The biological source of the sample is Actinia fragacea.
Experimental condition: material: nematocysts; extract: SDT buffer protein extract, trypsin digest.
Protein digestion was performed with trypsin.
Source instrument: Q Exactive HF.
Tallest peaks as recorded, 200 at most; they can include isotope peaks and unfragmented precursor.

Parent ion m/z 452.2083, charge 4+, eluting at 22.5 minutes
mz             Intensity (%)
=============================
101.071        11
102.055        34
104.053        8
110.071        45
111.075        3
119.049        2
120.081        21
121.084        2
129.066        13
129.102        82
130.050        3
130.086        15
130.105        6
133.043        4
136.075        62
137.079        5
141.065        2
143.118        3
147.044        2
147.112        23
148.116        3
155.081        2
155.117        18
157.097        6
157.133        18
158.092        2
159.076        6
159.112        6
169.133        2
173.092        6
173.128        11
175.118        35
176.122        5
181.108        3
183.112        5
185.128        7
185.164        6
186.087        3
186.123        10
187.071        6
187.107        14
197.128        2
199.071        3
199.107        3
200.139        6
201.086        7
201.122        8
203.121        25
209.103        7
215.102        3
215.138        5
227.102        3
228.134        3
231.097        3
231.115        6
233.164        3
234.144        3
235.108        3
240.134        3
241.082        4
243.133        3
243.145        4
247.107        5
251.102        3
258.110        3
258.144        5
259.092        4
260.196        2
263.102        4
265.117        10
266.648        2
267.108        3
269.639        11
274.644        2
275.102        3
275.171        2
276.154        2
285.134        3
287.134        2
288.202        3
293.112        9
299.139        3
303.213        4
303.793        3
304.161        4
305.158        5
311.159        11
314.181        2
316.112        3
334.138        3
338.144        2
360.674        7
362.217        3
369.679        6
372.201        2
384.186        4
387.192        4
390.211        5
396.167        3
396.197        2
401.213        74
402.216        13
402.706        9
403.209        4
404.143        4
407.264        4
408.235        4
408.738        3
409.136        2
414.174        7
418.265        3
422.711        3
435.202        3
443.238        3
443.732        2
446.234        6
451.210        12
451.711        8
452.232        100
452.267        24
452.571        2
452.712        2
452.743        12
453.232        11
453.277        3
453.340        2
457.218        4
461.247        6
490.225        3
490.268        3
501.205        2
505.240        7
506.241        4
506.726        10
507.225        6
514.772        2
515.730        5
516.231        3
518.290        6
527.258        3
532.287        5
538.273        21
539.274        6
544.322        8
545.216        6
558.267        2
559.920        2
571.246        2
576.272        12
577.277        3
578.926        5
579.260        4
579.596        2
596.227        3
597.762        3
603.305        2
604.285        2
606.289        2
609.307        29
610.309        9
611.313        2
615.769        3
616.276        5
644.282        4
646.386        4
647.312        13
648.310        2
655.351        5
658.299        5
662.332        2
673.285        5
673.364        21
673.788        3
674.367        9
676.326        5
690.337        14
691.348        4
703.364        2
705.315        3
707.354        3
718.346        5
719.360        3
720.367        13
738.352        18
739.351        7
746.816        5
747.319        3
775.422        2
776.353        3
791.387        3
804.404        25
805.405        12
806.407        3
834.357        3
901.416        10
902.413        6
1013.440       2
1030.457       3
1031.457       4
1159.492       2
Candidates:
#1 AGGKFDAEEYEAHPER (confidence 99%)
Mods: none
Formula: C78H112N22O28
Calculated mass: 1804.8016 Da
Error: +1.4 ppm
Matched intensity: 46%
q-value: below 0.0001
Observed mass: 1804.804 Da
Fragment assignments:
a(2): 101.071
Imm-E: 102.055
Imm-H: 110.071
Imm-H isotope: 111.075
Imm-F: 120.081
Imm-F isotope: 121.084
b(2): 129.066
Imm-Y: 136.075
Imm-Y isotope: 137.079
a(3): 158.092
int(DA-CO): 159.076
int(AE-CO): 173.092
y(1): 175.118
y(1) isotope: 176.122
int(AH-CO): 181.108
b(3): 186.087
int(GK): 186.123
int(DA): 187.071
int(PE-CO): 199.107
int(AE): 201.086
int(AH): 209.103
int(PE): 227.102
int(EE-CO): 231.097
int(FD-CO): 235.108
int(EE-H2O): 241.082
int(GGK): 243.145
int(EE): 259.092
int(FD): 263.102
int(EY-CO): 265.117
y(4)++: 269.639
int(EY-H2O): 275.102
y(2)-NH3: 287.134
int(EY): 293.112
y(2): 304.161
y(5)++: 305.158
b(4): 314.181
int(DAE): 316.112
int(FDA): 334.138
int(EAH): 338.144
y(6)-H2O++: 360.674
y(6)++: 369.679
y(3)-NH3: 384.186
int(GGKF): 390.211
y(3): 401.213
y(3) isotope: 402.216
b(5)-H2O: 443.238
b(5): 461.247
int(YEAH): 501.205
y(8)-H2O++: 506.726
y(8)-H2O++ isotope: 507.225
y(8)++: 515.730
y(8)++ isotope: 516.231
y(4): 538.273
y(4) isotope: 539.274
b(6)-H2O: 558.267
y(14)+++: 559.920
y(9)-H2O++: 571.246
b(6): 576.272
b(6) isotope: 577.277
y(15)+++: 578.926
y(15)+++ isotope: 579.260
y(15)+++ 2nd isotope: 579.596
y(5): 609.307
y(5) isotope: 610.309
y(5) 2nd isotope: 611.313
y(10)++: 615.769
b(7): 647.312
b(7) isotope: 648.310
y(11)++: 673.285
y(11)++ isotope: 673.788
y(6): 738.352
y(6) isotope: 739.351
y(12)++: 746.816
y(12)++ isotope: 747.319
b(8): 776.353
y(7): 901.416
y(7) isotope: 902.413
y(8)-NH3: 1013.440
y(8): 1030.457
y(8) isotope: 1031.457
y(9): 1159.492